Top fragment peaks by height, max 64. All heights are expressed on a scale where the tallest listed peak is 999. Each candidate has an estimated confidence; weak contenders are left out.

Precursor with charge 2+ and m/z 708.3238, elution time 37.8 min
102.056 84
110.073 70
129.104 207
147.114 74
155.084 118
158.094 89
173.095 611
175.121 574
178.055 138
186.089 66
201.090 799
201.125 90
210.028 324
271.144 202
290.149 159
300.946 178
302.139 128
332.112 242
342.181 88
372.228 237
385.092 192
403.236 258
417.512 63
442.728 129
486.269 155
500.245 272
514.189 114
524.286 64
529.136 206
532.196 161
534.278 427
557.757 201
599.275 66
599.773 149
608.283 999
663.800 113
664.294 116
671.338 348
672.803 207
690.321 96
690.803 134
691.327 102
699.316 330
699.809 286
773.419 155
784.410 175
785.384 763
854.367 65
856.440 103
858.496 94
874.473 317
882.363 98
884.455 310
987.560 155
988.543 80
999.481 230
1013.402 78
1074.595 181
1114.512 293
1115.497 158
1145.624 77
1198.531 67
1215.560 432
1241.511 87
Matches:
1) AETDDVNHMLDR (0.99)
Modified residues: none; Mass error: +13.0 ppm; Intensity explained: 67%; Backbone bonds with an ion: 11 of 11; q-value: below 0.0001
Identified fragments: 102.056 -> immonium E | 110.073 -> immonium H | 158.094 -> y1-NH3 | 173.095 -> a2 | 175.121 -> y1 | 201.090 -> b2 | 290.149 -> y2 | 302.139 -> b3 | 332.112 -> internal-TDD | 403.236 -> y3 | 442.728 -> y7^2 | 500.245 -> y8^2 | 514.189 -> b5-H2O | 532.196 -> b5 | 534.278 -> y4 | 557.757 -> y9^2 | 599.275 -> y10-H2O^2 | 599.773 -> y10-NH3^2 | 608.283 -> y10^2 | 663.800 -> y11-H2O^2 | 664.294 -> y11-NH3^2 | 671.338 -> y5 | 672.803 -> y11^2 | 699.316 -> p-H2O^2 | 699.809 -> p-NH3^2 | 785.384 -> y6 | 882.363 -> b8 | 884.455 -> y7 | 999.481 -> y8 | 1114.512 -> y9 | 1198.531 -> y10-NH3 | 1215.560 -> y10
Probably co-isolated: GVNASLTSTVNPQK, charge 2, m/z 708.39; its peaks: 147.114 -> y1 | 271.144 -> b3 | 342.181 -> b4 | 372.228 -> y3 | 874.473 -> y8 | 987.560 -> y9 | 1074.595 -> y10 | 1145.624 -> y11

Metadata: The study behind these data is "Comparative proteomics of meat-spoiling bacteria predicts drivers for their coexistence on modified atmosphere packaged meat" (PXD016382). The sample: material: bacterial cells; medium: meat simulation medium; time: exponential growth phase. Proteins were cut into peptides with trypsin. Mass spectrometer Q Exactive HF-X, fragmentation HCD.